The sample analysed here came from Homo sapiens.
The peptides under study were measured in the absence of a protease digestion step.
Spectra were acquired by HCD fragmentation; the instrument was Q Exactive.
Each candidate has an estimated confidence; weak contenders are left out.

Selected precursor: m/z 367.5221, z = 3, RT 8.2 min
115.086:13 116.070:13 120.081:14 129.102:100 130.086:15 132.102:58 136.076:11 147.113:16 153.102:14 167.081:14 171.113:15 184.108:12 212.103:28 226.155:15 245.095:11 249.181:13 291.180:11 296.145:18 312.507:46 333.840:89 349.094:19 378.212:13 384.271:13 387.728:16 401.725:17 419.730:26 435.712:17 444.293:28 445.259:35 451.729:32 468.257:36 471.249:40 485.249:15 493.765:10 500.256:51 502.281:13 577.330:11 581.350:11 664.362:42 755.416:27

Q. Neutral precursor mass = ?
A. Taking the proton mass 1.00728 off the m/z and then multiplying by 3 gives 1099.544 Da.

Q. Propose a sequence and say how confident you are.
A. TPM[Oxidation]SSHGRVL (99%)

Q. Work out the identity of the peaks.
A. 132.102: y1, 171.113: a2, 291.180: y5++, 333.840: y9+++, 378.212: y7++, 419.730: y8-CH4SO++, 444.293: y4, 451.729: y8++, 468.257: y9-CH4SO++, 500.256: y9++, 581.350: y5, 755.416: y7